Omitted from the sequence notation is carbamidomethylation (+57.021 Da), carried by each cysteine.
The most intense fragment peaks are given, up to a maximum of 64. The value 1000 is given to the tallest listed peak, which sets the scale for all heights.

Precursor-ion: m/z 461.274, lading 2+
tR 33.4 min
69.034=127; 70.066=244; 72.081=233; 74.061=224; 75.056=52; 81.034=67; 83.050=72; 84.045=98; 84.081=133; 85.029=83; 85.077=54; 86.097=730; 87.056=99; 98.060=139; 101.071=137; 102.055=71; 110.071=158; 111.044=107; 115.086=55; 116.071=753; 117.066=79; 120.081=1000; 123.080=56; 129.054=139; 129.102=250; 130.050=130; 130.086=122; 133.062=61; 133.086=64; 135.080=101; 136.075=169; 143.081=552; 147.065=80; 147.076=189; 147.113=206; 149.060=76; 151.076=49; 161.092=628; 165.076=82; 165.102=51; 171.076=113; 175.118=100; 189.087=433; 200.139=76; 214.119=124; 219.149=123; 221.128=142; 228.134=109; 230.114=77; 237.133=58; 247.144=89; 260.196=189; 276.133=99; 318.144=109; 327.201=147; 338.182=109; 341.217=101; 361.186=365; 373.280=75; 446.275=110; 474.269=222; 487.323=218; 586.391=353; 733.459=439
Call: STFVNLIK (confidence 0.99)
Mods: none
Protein match: DUF4854 domain-containing protein (HMP0721_0781, E6MFJ8)
Position in protein: 93-100
Species: Pseudoramibacter alactolyticus
Order taken from the database: S1-T2
What each peak is: 72.081 -> immonium V; 74.061 -> immonium T; 84.081 -> immonium K-NH3; 86.097 -> immonium L/I; 87.056 -> immonium N; 120.081 -> immonium F; 129.102 -> y_1-H2O; 130.086 -> y_1-NH3; 147.113 -> y_1; 161.092 -> a_2; 171.076 -> b_2-H2O; 189.087 -> b_2; 200.139 -> internal NL-CO; 214.119 -> internal VN; 219.149 -> internal FV-CO; 228.134 -> internal NL; 247.144 -> internal FV; 260.196 -> y_2; 318.144 -> b_3-H2O; 327.201 -> internal VNL; 341.217 -> internal NLI; 361.186 -> internal FVN; 373.280 -> y_3; 474.269 -> internal FVNL; 487.323 -> y_4; 586.391 -> y_5; 733.459 -> y_6

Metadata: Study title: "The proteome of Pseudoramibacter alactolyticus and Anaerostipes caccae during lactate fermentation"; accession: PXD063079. Species listed for the study: Anaerostipes caccae and Pseudoramibacter alactolyticus. Experimental condition: material: cells; time: mid-exponential phase. Protein digestion was performed with trypsin. Tandem mass spectra were obtained on Q Exactive by means of HCD fragmentation.